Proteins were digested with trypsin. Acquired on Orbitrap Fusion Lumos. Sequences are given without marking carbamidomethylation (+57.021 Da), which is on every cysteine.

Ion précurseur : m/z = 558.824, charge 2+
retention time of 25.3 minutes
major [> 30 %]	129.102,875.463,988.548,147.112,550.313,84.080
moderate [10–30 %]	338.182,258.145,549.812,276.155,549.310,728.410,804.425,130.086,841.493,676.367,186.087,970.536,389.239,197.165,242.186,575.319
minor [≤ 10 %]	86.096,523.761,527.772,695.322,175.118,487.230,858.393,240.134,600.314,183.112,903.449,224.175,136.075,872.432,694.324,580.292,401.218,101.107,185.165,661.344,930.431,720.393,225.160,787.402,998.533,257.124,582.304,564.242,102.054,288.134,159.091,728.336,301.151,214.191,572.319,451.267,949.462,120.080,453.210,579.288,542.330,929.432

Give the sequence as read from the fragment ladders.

The precursor sits at m/z 558.824 with charge 2+, so the neutral mass is 1115.633 Da.

Beginning at water plus a proton (19.018), read the y ions from the C-terminus:
y1 147.112: +128.094 = K
y2 276.155: +129.043 = E
y3 389.239: +113.084 = L/I
y4 575.319: +186.080 = W
y5 676.367: +101.048 = T
y6 804.425: +128.058 = Q
y7 875.463: +71.038 = A
y8 988.548: +113.085 = L/I
Last y -> MH+ (whole peptide): 128.09 = K

Reading the b ions from the N-terminus, with a proton (1.007) as the start:
b2 242.186: +241.179 = a mass that would fit K + L/I
b(n) 542.330: +300.144 = residues not identified by this step
b(n) 728.410: +186.080 = W
b(n) 841.493: +113.083 = L/I
b(n) 970.536: +129.043 = E
Difference between MH+ less water and the last b ion: 128.09 = K

This spectrum was matched to KLAQTWIEK, which has a computed mass of 1115.634 Da. The masses do not tell L from I, so that choice is not read from the ladders.

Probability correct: 99%
Ions assigned: Imm-K-NH3 84.080, Imm-L/I 86.096, a1 101.107, Imm-E 102.054, y1-H2O 129.102, y1-NH3 130.086, y1 147.112, Imm-W 159.091, a2 214.191, b2-H2O 224.175, b2-NH3 225.160, b2 242.186, y2-H2O 258.145, y2 276.155, internal-TW 288.134, internal-AQT 301.151, y3 389.239, internal-TWI 401.218, internal-AQTW 487.230, b5 542.330, parent-NH3²⁺ 550.313, y4 575.319, y5 676.367, b6 728.410, y6-NH3 787.402, y6 804.425, b7 841.493, y7 875.463, b8 970.536, y8 988.548